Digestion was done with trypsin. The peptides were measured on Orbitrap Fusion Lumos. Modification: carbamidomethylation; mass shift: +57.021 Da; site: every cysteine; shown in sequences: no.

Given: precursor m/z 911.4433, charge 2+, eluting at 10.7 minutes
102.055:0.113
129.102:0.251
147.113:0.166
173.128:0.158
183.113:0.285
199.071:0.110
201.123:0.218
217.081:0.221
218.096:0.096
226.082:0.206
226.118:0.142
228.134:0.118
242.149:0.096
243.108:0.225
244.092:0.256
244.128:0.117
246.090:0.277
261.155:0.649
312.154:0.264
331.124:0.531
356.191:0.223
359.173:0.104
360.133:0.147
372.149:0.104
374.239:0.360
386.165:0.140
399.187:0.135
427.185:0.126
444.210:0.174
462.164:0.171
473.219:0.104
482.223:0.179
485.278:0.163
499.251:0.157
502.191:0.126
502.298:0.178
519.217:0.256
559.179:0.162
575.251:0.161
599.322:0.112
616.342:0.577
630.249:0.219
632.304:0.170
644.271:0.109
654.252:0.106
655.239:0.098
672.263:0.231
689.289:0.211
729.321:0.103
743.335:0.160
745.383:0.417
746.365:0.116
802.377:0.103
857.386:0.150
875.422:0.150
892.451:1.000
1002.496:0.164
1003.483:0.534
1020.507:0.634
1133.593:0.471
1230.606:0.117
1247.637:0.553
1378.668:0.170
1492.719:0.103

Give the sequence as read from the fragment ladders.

At charge 2+, a precursor m/z of 911.4433 gives a neutral mass of 1820.872 Da.

The y ions, taken from the C-terminus, build up from water plus a proton (19.018):
y1 147.113: +128.095 = K
y2 261.155: +114.042 = N
y3 374.239: +113.084 = L/I
y4 502.298: +128.059 = Q
y5 616.342: +114.044 = N
y6 745.383: +129.041 = E
y7 892.451: +147.068 = F
y8 1020.507: +128.056 = Q
y9 1133.593: +113.086 = L/I
y10 1247.637: +114.044 = N
y11 1378.668: +131.031 = M
y12 1492.719: +114.051 = N
Gap between the last y ion and the whole peptide (MH+): 329.16 = a stretch that the mass alone does not identify

b ladder from the N-terminus, baseline proton = 1.007:
b2 201.123: +200.116 = a gap, perhaps L/I + S, or T + V
b4 444.210: +243.087 = a gap, perhaps D + Q, or E + N, or G + W
b5 575.251: +131.041 = M
b6 689.289: +114.038 = N
b7 802.377: +113.088 = L/I

The complement of y 1492.719 lies 129.04 from b 201.123: E

Together the steps give <200.116>ENMNLQFENQLNK, with each open stretch written as its mass. I and L are not distinguished.

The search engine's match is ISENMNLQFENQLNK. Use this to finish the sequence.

200.116 = IS (calculated 200.116)
Whole peptide: calculated 1820.873 Da, measured 1820.872.

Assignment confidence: high
Assigned peaks:
892.45,y_7
261.16,y_2
1020.51,y_8
616.34,y_5
1247.64,y_10
1003.48,y_8-NH3
331.12,int. SEN
1133.59,y_9
745.38,y_6
374.24,y_3
183.11,b_2-H2O
246.09,int. NM
312.15,b_3-H2O
244.09,int. EN
519.22,int. QFEN
129.10,y_1-H2O
672.26,b_6-NH3
243.11,int. NQ
356.19,int. NLQ
217.08,int. SE
201.12,b_2
689.29,b_6
226.08,int. EN-H2O
502.30,y_4
444.21,b_4
462.16,int. SENM
1378.67,y_11
147.11,y_1
1002.50,y_8-H2O
575.25,b_5
173.13,a_2
875.42,y_7-NH3
360.13,int. NMN
427.19,b_4-NH3
228.13,int. NL
1230.61,y_10-NH3
244.13,y_2-NH3
102.06,imm(E)
199.07,int. SE-H2O
372.15,int. ENQ
473.22,int. NMNL
359.17,int. MNL
802.38,b_7
1492.72,y_12
218.10,int. NM-CO
242.15,int. LQ